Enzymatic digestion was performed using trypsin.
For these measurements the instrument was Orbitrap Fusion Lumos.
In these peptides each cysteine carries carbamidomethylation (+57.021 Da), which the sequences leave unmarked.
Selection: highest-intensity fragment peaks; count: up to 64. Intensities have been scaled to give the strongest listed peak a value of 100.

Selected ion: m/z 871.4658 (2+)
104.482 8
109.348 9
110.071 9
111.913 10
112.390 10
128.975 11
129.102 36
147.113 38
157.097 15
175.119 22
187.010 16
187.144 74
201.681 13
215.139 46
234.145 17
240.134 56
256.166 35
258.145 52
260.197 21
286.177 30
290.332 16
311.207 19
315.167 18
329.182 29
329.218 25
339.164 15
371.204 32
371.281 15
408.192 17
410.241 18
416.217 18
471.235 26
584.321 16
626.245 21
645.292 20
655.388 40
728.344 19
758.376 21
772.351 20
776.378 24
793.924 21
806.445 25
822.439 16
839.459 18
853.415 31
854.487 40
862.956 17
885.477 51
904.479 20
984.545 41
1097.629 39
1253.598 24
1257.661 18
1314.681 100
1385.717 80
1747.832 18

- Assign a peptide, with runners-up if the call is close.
  VGTVAGCIVTEGKVHSK
Match confidence: near certain, 99%

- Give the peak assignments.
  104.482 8 unknown
109.348 9 unknown
110.071 9 imm H
111.913 10 unknown
112.390 10 unknown
128.975 11 unknown
129.102 36 a2
147.113 38 y1
157.097 15 b2
175.119 22 unknown
187.010 16 unknown
187.144 74 unknown
201.681 13 unknown
215.139 46 unknown
234.145 17 y2
240.134 56 b3-H2O
256.166 35 unknown
258.145 52 b3
260.197 21 unknown
286.177 30 unknown
290.332 16 unknown
311.207 19 unknown
315.167 18 int. EGK
329.182 29 int. GTVA
329.218 25 unknown
339.164 15 unknown
371.204 32 y3
371.281 15 unknown
408.192 17 unknown
410.241 18 b5-H2O
416.217 18 unknown
471.235 26 unknown
584.321 16 unknown
626.245 21 unknown
645.292 20 unknown
655.388 40 y6
728.344 19 unknown
758.376 21 unknown
772.351 20 unknown
776.378 24 unknown
793.924 21 unknown
806.445 25 unknown
822.439 16 unknown
839.459 18 unknown
853.415 31 unknown
854.487 40 unknown
862.956 17 p-NH3²⁺
885.477 51 y8
904.479 20 unknown
984.545 41 y9
1097.629 39 y10
1253.598 24 unknown
1257.661 18 y11
1314.681 100 y12
1385.717 80 y13
1747.832 18 unknown

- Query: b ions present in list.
  b2 and b3.